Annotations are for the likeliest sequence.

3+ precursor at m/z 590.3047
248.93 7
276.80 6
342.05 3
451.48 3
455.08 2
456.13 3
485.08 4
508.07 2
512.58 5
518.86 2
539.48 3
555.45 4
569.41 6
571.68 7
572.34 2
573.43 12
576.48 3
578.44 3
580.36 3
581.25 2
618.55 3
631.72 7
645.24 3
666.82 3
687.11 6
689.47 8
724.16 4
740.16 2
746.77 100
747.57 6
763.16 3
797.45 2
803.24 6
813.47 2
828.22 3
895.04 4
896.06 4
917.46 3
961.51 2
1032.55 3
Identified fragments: 618.55 = y5+ | 539.48 = y9++ | 689.47 = y12++ +DAN | 746.77 = y13++ +D | 578.44 = b5+
First choice: YLDDANFAQISKEVR, high, 99%
Mods: none
Elemental formula: C78H121N21O26
Backbone bonds with an ion: 5 of 14
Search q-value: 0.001
From protein: Polyribonucleotide nucleotidyltransferase (pnp, A0A2T5IRH4)
Location: 284-298
Protein's organism: Trichococcus patagoniensis
Neutral mass: 1767.892 Da
Order not shown by the fragments: Y1-L2, D4-A5, F7-I10, S11-R15

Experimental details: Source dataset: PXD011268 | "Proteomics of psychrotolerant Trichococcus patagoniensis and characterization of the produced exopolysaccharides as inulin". Biological source: Trichococcus patagoniensis. The sample: strain: DSM 18806T; material: cells; treatment: growth at 0 °C; extract: French press lysate, in-gel tryptic digest; fraction: gel slice b. Cleavage enzyme: trypsin. The measurements used LTQ Orbitrap as the mass spectrometer and CID for fragmentation. MS2 resolution: low (0.5 m/z tolerance).